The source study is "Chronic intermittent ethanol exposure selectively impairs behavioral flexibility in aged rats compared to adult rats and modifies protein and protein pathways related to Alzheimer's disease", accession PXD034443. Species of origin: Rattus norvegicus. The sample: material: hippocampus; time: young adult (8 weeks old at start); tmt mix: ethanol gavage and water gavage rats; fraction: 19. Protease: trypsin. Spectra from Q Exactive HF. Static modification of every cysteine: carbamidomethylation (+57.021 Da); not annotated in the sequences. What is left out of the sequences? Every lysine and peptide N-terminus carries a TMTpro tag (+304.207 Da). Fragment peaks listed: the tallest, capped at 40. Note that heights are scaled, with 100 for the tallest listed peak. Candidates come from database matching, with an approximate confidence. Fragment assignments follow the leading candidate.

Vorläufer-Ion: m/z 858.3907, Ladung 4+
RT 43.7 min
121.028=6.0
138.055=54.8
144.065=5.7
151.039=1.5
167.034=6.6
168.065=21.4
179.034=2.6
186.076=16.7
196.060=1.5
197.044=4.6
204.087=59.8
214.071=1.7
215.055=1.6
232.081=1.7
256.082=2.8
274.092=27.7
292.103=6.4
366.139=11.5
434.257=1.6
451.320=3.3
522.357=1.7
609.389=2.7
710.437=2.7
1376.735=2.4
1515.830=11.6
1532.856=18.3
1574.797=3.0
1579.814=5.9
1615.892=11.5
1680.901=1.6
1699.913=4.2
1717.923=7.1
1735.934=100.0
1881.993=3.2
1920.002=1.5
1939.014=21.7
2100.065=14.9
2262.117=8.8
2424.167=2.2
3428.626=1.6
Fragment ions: 138.055 ox HexNAc fragment | 144.065 ox HexNAc fragment | 168.065 ox HexNAc-2H2O | 186.076 ox HexNAc-H2O | 204.087 ox HexNAc | 274.092 ox NeuAc-H2O | 292.103 ox NeuAc | 366.139 ox HexHexNAc | 434.257 b1 | 451.320 y1 | 522.357 y2 | 609.389 y3 | 710.437 y4 | 1532.856 Y0 | 1735.934 Y1 | 1881.993 Y1+Fuc | 1939.014 Y2
Assignment: EQN(HexNAc4Hex4Fuc1NeuAc1)FTSAK - 0.90
PTMs: an N-glycan of composition HexNAc4Hex4Fuc1NeuAc1 on N3
Elemental formula: C128[13C]14H230N18[15N]4O73
Precursor mass error: +0.7 ppm
Share of listed intensity explained: 77%
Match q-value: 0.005
Source protein: Leukocyte surface antigen CD47 (Cd47, P97829)
Residues: 78-85
Taxon: Rattus norvegicus
Measured neutral mass: 3429.534 Da
Order not fixed by the main ion series: Q2-F4